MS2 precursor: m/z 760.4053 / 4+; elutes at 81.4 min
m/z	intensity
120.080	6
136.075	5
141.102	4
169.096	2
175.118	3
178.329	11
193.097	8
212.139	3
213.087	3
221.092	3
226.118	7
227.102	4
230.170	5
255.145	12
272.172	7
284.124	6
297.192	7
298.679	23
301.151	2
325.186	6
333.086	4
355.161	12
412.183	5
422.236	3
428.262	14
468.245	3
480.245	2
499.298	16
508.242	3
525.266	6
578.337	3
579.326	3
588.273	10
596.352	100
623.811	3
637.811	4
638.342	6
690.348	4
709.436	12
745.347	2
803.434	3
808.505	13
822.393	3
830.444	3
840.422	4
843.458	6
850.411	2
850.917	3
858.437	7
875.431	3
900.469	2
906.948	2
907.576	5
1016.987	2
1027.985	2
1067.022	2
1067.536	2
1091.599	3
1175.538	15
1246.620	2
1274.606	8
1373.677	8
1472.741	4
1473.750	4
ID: GYLGPEQLPDC(cam)LK(tmt)GC(cam)DVVVIPAGVPR
Confidence: probable
Modifications: carbamidomethylation on C11, a TMT 6/10/11-plex tag on K13 and carbamidomethylation on C15; Calculated mass: 3037.5932 Da; Error: -0.4 ppm; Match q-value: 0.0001; Species: Homo sapiens; Neutral mass: 3037.592 Da
Marked peaks:
- 136.075: immonium Y
- 141.102: internal-PA-CO
- 169.096: internal-PA
- 175.118: y1
- 193.097: a2
- 213.087: internal-PD
- 221.092: b2
- 226.118: internal-PAG
- 227.102: internal-PE
- 230.170: cleaved tag
- 255.145: y2-NH3
- 272.172: y2
- 284.124: internal-GPE
- 298.679: y6^2+
- 325.186: internal-PAGV
- 333.086: internal-GC(cam)D
- 355.161: internal-PEQ
- 412.183: internal-GPEQ
- 428.262: y4
- 468.245: internal-PEQL
- 499.298: y5
- 579.326: y6-NH3
- 596.352: y6
- 690.348: internal-K(tmt)GC(cam)D
- 709.436: y7
- 745.347: b7
- 808.505: y8
- 830.444: a8
- 840.422: b8-H2O
- 843.458: internal-PDC(cam)LK(tmt)
- 858.437: b8
- 907.576: y9
- 1016.987: b16^2+

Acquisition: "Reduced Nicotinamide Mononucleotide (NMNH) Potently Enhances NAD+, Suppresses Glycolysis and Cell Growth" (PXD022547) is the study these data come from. Sample origin: Homo sapiens. The sample: material: cultured cells. enzyme=trypsin. MS/MS on Orbitrap Fusion Lumos, fragmentation by HCD.